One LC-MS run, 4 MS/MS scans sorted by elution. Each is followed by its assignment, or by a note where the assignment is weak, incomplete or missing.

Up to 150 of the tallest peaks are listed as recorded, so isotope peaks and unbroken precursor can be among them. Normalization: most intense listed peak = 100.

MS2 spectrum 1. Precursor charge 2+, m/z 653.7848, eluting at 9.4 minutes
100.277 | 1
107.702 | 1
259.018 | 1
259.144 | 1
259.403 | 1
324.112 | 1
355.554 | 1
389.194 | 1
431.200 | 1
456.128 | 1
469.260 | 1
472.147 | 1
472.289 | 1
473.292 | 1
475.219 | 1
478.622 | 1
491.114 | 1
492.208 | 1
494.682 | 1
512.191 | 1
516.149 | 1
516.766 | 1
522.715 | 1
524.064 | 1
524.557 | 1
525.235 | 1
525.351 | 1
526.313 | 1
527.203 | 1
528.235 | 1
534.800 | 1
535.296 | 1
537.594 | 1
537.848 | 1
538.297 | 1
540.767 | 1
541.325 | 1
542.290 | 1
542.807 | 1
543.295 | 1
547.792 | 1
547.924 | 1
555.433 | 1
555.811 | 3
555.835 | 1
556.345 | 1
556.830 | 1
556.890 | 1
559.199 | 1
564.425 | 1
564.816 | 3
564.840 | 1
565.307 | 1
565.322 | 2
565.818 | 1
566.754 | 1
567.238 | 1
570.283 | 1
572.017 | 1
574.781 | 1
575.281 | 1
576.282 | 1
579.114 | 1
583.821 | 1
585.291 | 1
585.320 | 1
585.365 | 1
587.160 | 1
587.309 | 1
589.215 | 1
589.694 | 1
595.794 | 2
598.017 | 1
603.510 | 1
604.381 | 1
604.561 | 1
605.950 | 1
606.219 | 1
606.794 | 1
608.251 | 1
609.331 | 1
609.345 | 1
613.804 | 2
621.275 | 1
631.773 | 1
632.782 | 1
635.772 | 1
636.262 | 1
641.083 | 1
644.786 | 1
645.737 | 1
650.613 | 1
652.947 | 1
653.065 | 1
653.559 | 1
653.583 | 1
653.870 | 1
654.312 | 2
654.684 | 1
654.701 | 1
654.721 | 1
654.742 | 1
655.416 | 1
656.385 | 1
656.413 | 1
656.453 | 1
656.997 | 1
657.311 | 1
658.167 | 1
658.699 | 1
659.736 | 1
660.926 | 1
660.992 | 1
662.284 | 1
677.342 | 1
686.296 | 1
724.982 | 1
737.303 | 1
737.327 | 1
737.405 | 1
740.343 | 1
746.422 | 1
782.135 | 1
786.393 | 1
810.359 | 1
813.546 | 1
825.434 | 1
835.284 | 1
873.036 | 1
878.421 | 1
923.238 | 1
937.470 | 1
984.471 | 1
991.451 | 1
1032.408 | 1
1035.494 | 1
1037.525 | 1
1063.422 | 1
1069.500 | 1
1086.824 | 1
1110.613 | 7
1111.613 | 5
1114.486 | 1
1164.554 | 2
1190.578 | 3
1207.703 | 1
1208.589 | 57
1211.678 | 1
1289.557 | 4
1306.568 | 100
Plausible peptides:
* S(ph)RSRTS(ph)PVTR - very weak
* SRS(ph)RTS(ph)PVTR - very weak
* SRSRTS(ph)PVT(ph)R - very weak
* SRSRT(ph)S(ph)PVTR - very weak
Matched peaks, assuming the first:
mz,ion
259.144,y2-17
324.112,b2
469.260,b4-98
472.289,y4
567.238,b4
570.283,y9(2+)
621.275,y5-18
644.786,parent-18(2+)
737.303,b6-98
740.343,y6
835.284,b6
878.421,y7-18
1306.568,parent

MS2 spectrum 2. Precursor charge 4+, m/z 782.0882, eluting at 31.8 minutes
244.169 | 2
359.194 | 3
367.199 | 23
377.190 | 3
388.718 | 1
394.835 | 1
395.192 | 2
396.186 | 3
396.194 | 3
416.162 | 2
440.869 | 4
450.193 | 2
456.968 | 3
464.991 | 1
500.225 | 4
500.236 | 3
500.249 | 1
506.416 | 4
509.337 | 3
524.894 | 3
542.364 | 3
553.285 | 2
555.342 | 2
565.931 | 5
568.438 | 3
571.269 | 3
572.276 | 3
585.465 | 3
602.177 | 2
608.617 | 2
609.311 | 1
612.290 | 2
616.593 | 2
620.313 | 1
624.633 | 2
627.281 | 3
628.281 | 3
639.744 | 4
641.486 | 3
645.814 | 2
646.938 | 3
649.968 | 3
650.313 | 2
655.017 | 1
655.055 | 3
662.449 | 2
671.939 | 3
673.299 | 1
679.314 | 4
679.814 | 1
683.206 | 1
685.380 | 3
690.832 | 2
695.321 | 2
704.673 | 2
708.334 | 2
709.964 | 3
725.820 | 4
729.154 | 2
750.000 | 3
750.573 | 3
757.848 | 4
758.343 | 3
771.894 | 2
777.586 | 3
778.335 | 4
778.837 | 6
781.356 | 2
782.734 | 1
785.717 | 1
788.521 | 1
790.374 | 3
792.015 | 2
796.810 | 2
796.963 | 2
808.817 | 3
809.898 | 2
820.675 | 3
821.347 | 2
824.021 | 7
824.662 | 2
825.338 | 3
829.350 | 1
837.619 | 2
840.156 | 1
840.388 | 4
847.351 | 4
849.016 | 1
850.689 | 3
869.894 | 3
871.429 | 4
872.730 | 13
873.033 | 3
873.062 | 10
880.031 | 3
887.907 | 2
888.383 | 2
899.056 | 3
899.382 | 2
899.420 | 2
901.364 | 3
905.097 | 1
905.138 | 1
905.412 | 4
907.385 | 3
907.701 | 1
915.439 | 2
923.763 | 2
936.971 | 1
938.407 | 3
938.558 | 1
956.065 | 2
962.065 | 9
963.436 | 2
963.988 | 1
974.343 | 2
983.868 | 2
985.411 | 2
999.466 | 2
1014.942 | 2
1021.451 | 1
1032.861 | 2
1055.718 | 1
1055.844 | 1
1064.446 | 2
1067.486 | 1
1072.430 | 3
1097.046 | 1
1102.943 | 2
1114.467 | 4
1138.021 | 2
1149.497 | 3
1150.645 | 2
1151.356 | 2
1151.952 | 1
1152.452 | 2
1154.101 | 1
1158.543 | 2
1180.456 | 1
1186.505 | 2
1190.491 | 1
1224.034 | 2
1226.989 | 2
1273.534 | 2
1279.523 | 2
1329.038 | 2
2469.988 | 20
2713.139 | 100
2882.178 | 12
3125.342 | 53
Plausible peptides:
* EPSVPASC(cam)AVSATYERS(ph)PS(ph)PAHLPDDPK - weak
* EPSVPASC(cam)AVS(ph)ATYERSPS(ph)PAHLPDDPK - very weak
* EPSVPASC(cam)AVSATY(ph)ERSPS(ph)PAHLPDDPK - very weak
* EPSVPASC(cam)AVSAT(ph)YERSPS(ph)PAHLPDDPK - very weak
Species: Homo sapiens
Matched peaks, assuming the first:
mz,ion
244.169,y2
359.194,y3
395.192,b4-18
416.162,internal-PASC(cam)
571.269,y5
627.281,y11(2+)
650.313,b7-18
709.964,y18(3+)
777.586,parent-18(4+)
849.016,y22(3+)
887.907,b17-98(2+)
1064.446,y18(2+)
1067.486,b11-18
1149.497,y20(2+)
1224.034,y22-98(2+)
2713.139,y24
2882.178,b26
3125.342,parent

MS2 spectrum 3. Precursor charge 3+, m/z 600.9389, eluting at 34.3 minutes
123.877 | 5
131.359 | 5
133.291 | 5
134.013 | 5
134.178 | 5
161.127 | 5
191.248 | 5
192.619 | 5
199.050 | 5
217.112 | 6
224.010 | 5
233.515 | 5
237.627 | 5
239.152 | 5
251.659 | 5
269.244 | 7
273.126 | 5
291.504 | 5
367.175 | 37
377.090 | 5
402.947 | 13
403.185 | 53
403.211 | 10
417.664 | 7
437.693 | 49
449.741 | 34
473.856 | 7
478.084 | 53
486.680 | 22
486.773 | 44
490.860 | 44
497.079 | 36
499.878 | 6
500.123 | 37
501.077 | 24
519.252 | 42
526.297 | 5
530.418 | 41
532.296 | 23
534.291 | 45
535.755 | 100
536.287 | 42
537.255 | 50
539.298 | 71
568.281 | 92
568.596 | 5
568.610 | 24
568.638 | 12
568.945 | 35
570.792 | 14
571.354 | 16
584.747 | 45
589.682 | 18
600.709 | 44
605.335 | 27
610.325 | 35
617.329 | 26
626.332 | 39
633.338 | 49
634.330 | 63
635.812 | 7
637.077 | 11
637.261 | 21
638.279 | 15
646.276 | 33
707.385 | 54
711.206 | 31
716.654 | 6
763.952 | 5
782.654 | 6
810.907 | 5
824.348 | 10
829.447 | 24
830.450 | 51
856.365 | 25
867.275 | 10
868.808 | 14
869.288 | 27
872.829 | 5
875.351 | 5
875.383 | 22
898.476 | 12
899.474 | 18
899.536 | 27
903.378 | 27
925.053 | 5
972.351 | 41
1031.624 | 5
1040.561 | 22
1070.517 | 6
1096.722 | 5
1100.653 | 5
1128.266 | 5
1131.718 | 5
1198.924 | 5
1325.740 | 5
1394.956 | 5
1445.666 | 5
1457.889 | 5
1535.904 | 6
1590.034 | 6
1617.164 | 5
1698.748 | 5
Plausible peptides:
* RIDFTPVS(ph)PAPS(ph)PTR - weak
* RIDFTPVS(ph)PAPSPT(ph)R - very weak
Species: Homo sapiens
Matched peaks, assuming the first:
mz,ion
403.185,y7(2+)
437.693,y8-98(2+)
449.741,b8-98(2+)
486.680,y8(2+)
532.296,b4
535.755,y10-98(2+)
539.298,y5-98
568.281,parent-98(3+)
584.747,y10(2+)
605.335,a5
610.325,y6-98
633.338,b5
637.261,y5
707.385,y7-98
829.447,b7
898.476,b8-98
972.351,y8
1070.517,y10-98

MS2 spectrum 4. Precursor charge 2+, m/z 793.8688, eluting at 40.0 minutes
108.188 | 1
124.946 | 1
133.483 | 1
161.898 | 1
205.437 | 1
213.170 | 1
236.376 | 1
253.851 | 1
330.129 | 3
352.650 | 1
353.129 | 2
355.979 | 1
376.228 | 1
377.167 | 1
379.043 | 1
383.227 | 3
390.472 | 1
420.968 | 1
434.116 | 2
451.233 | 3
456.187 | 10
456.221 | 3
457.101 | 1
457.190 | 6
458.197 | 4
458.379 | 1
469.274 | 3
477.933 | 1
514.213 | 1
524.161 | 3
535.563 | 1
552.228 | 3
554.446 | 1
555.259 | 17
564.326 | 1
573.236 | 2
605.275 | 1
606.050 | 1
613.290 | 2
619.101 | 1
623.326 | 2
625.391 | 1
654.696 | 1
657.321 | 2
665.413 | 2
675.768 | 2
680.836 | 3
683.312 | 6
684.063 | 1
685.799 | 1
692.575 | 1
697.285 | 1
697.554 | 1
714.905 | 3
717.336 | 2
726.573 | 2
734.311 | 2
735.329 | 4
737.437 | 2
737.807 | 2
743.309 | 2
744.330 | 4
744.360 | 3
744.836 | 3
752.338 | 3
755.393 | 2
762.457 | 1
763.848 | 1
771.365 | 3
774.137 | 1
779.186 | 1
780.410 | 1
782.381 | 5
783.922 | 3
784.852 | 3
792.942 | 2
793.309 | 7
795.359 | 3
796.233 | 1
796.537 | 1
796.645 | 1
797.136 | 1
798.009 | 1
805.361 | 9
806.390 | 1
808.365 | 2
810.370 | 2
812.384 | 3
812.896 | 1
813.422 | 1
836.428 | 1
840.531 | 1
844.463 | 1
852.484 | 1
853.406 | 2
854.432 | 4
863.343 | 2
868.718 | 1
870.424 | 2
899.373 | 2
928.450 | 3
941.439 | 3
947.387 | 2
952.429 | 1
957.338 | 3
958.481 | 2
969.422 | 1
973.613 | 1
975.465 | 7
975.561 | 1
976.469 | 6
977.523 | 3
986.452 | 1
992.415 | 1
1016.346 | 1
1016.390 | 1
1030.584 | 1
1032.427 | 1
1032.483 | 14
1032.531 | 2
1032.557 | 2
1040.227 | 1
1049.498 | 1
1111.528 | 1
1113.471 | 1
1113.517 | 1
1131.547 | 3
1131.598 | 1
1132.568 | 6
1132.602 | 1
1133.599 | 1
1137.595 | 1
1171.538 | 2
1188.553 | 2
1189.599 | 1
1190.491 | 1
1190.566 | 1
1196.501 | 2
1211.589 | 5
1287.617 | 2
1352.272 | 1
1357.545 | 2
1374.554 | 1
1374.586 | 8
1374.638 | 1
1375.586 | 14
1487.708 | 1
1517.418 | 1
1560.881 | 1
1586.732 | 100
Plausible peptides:
* VLY(ph)VGGLAEEVDDK - very strong
Species: Homo sapiens
Matched peaks:
mz,ion
330.129,internal-AEE
377.167,y3
456.187,b3
457.190,b3 isotope
555.259,b4
605.275,y5
734.311,y6
735.329,y13-18(2+)
744.330,y13(2+)
744.836,y13(2+) isotope
782.381,b7
784.852,parent-18(2+)
805.361,y7
853.406,b8
975.465,y9
976.469,y9 isotope
1032.483,y10
1111.528,b10
1113.517,y11-18
1131.547,y11
1357.545,y12-17
1374.586,y12
1586.732,parent

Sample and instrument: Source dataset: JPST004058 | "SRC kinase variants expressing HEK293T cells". The biological material was derived from Homo sapiens. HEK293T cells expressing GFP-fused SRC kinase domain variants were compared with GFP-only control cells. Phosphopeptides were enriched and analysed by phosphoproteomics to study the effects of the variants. Experimental condition: strain: HEK293T; material: cell lysate; extract: TiO2 phosphopeptide enrichment. Peptides were produced with trypsin as the protease.